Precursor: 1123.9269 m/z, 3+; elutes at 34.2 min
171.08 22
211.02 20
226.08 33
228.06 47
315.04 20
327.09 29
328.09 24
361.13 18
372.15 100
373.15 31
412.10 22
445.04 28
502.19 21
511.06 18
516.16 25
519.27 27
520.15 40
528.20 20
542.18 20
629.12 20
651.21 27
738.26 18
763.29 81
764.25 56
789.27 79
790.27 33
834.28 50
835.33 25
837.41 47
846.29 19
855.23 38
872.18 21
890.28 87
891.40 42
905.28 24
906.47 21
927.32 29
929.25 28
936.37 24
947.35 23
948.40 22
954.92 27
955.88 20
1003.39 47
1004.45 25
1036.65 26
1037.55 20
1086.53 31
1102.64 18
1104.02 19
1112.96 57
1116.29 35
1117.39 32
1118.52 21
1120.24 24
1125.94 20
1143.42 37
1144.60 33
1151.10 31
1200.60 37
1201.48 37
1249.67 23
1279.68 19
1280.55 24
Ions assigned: 211.02 b2-NH3, 228.06 b2, 315.04 b3, 372.15 y3 or b4, 502.19 y4-NH3, 519.27 y4, 542.18 b6-H2O, 763.29 y6, 834.28 y7, 835.33 y7 13C, 947.35 y8, 1086.53 y19²⁺, 1143.42 y10, 1144.60 y10 13C, 1151.10 y20²⁺, 1200.60 y11, 1249.67 y22²⁺
Leading candidate: INSGSTVNVVVQLEREDEVTGPVIAPFFPQK, probability 90%
Modified residues: none | Theoretical neutral mass: 3368.7616 Da | Share of listed intensity explained: 31% | Protein: U5 small nuclear ribonucleoprotein 200 kDa helicase (Brr2, Q9VUV9) | Taxon: Drosophila melanogaster | Observed mass: 3368.759 Da | Residues the ladder does not order: I1-N2, G4-V9, L13-T20, P22-V23, P26-F27, F28-K31

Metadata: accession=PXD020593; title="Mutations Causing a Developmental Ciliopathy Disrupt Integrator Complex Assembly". Species listed for the study: Drosophila melanogaster and Homo sapiens. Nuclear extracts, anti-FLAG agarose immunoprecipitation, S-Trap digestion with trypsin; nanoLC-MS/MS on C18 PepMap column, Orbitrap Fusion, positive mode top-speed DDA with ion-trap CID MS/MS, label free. Sample details: strain: S2. Enzymatic digestion was performed using trypsin. The instrument in this experiment was Orbitrap Fusion. Fragment tolerance: 0.5 m/z.